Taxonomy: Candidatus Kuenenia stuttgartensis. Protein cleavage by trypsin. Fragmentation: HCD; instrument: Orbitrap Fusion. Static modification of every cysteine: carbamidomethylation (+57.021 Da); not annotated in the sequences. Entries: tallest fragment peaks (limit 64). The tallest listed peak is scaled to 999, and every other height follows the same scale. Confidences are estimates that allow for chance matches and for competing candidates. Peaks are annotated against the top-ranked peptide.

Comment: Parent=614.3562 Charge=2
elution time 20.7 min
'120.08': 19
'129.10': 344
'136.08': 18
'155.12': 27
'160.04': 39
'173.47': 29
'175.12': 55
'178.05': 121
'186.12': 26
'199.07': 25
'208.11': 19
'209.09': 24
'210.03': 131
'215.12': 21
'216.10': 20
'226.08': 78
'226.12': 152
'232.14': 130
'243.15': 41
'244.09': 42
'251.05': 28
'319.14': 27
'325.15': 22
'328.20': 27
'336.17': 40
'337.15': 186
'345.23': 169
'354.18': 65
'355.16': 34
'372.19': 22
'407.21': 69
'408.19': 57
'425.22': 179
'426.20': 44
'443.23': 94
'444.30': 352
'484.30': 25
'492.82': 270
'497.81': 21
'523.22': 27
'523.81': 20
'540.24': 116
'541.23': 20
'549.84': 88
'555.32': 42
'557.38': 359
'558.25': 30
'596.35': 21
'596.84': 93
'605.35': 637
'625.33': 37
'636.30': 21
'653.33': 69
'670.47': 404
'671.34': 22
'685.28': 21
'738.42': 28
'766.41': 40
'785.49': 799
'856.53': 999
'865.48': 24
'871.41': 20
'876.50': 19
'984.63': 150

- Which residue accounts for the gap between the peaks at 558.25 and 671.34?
  Spacing 113.09 -> leucine or isoleucine (L/I), residue mass 113.08.

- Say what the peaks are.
  175.12 is y1, 215.12 is y2-NH3, 216.10 is a2, 226.08 is b2-H2O, 232.14 is y2, 243.15 is internal NK, 244.09 is b2, 328.20 is y3-NH3, 345.23 is y3, 354.18 is b3-H2O, 355.16 is b3-NH3, 372.19 is b3, 425.22 is b4-H2O, 426.20 is b4-NH3, 443.23 is b4, 444.30 is y4, 484.30 is y9-NH3^2, 492.82 is y9^2, 540.24 is b5-H2O, 541.23 is b5-NH3, 549.84 is y10^2, 557.38 is y5, 558.25 is b5, 605.35 is prec-H2O^2, 653.33 is b6-H2O, 670.47 is y6, 671.34 is b6, 766.41 is b7-H2O, 785.49 is y7, 856.53 is y8, 865.48 is b8-H2O, 984.63 is y9

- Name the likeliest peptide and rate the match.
  1. ENKADLIVLGR - 99%

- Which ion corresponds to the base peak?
  At m/z 856.53: y8, corresponding to the last 8 residues (ADLIVLGR), charge 1+.

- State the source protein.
  Similar to NADH oxidase (kustd1906, Q1PZY3, Kuenenia stuttgartiensis), residues 327 to 337; the same sequence is also encoded elsewhere (other genes: 2).

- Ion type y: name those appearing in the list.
  y1, y2, y3, y4, y5, y6, y7, y8, y9 and y10.

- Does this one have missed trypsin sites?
  1 in total, after K3.